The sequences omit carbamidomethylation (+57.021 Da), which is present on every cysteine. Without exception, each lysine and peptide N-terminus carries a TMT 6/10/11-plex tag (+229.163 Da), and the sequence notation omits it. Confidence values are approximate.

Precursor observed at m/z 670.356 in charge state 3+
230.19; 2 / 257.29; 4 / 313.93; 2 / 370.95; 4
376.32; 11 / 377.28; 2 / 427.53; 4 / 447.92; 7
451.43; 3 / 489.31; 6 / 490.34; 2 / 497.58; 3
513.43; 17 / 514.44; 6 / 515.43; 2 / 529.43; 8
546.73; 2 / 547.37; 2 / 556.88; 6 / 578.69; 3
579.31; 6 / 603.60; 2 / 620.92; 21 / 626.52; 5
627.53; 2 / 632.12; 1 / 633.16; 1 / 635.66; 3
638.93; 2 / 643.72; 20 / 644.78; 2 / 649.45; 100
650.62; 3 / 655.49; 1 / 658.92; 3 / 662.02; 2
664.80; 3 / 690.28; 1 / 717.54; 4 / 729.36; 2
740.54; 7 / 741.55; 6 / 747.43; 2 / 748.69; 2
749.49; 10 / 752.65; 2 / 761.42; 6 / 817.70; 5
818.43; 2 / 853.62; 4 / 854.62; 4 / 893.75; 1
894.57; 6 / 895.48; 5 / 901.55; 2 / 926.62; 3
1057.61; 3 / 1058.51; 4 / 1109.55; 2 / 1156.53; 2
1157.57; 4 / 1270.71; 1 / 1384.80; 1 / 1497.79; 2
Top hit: SGDSGGGM(+15.99)YVINLHK
Posterior probability: 0.99
Modifications: oxidation on M8
Formula: C81[13C]8H143N21[15N]2O27S
Calculated monoisotopic mass: 2008.0454 Da
Protein match: DNA-directed RNA polymerase III subunit RPC3 (POLR3C, Q9BUI4)
Position in protein: 326-340
Peak labels:
257.29 → y2^2
370.95 → y4^2
376.32 → y1
377.28 → y1+i
427.53 → y5^2
447.92 → b8^2
489.31 → b3
490.34 → b3+i
513.43 → y2
514.44 → y2+i
529.43 → b9^2
626.52 → y3
627.53 → y3+i
717.54 → y11^2
740.54 → y4
747.43 → b7
817.70 → b14^2
818.43 → y13^2
853.62 → y5
894.57 → b8
1057.61 → b9
1156.53 → b10

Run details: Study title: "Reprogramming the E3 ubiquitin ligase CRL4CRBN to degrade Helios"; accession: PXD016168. The origin of the sample is Homo sapiens. Sample details: run type: fraction series; strain: Jurkat; material: cells; health: T-cell acute lymphoblastic leukemia cell line; time: 4 hours; tmt channels: vehicle (DMSO) x3, ALV1 1 µM, ALV2 1 µM; fraction: 21. The protease used was trypsin. Note that the data were acquired on Orbitrap Fusion Lumos with CID fragmentation. Fragment m/z values are accurate only to about 0.5.